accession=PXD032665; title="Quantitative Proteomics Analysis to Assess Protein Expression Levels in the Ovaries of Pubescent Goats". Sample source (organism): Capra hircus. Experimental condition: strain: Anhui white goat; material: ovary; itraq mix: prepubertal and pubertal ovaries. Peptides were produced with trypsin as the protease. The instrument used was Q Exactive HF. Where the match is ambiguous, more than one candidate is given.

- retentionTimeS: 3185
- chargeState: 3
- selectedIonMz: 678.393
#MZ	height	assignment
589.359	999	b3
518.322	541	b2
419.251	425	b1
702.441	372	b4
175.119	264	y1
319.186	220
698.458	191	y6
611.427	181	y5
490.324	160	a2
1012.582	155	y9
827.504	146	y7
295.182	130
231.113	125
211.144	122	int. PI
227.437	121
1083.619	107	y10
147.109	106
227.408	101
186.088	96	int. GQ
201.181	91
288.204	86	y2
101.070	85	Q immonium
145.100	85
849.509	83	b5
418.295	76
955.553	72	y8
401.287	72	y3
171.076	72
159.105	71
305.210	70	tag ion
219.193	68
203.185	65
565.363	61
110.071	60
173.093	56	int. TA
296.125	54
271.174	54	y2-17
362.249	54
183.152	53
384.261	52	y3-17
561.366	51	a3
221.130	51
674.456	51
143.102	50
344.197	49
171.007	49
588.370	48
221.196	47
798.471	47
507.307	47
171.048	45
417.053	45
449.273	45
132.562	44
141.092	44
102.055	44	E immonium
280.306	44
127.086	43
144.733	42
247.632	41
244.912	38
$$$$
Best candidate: (+304.21)-NVAIFTAGQESPIILR (99%)
PTMs: an iTRAQ 8-plex tag on the N-terminus; Elemental formula: C85[13C]7H153N24[15N]O26; Monoisotopic mass: 2032.1624 Da; Explained intensity: 64%; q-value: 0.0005